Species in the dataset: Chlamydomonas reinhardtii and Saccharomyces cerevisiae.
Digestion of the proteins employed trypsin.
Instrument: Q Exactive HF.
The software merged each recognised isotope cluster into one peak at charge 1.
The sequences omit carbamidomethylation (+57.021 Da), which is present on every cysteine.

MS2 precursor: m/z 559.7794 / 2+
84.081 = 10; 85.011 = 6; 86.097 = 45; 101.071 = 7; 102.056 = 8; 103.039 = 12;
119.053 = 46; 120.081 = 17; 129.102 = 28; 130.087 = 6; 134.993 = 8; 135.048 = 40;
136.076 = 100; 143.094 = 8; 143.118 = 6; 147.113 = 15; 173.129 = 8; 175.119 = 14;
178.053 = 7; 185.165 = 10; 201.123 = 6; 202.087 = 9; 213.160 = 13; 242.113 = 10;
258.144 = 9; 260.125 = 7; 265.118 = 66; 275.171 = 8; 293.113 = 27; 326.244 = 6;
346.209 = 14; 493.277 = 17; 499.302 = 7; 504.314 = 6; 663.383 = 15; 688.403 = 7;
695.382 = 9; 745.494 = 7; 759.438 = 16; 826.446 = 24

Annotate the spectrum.
147.113 y1 +K
275.171 y2 +Q
346.209 y3 +A
493.277 y4 +F
663.383 y6 +GI
826.446 y7 +Y
293.113 b2 +YE
129.102 y1-H2O
130.087 y1-NH3
258.144 y2-NH3
265.118 a2
84.081 imm K-NH3
86.097 imm L/I
101.071 imm Q
102.056 imm E
120.081 imm F
136.076 imm Y

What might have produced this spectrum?
1. YEYGIFAQK (0.99)

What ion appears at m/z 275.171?
Identity of m/z 275.171: y2 - the last 2 residues (QK), charge 1+.